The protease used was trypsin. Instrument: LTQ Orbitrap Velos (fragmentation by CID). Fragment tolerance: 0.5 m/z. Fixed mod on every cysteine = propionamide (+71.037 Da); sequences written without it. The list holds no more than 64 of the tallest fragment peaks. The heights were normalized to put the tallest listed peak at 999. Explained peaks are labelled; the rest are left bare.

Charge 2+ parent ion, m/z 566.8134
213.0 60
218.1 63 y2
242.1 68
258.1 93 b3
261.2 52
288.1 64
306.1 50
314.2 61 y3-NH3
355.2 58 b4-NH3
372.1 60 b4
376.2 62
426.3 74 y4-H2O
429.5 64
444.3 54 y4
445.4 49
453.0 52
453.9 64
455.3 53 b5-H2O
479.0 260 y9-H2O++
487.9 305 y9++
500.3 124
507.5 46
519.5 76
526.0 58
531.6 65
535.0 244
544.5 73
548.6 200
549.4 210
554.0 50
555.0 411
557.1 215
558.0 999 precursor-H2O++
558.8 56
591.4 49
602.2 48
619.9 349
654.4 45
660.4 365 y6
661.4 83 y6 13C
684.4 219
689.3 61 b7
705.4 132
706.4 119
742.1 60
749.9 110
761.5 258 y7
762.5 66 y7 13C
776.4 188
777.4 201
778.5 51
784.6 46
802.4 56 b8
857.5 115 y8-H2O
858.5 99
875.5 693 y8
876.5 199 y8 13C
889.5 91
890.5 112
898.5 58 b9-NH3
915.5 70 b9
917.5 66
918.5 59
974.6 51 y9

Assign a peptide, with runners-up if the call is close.
TGVNTSELIAK
Estimated confidence: very strong
Not ruled out: none in contention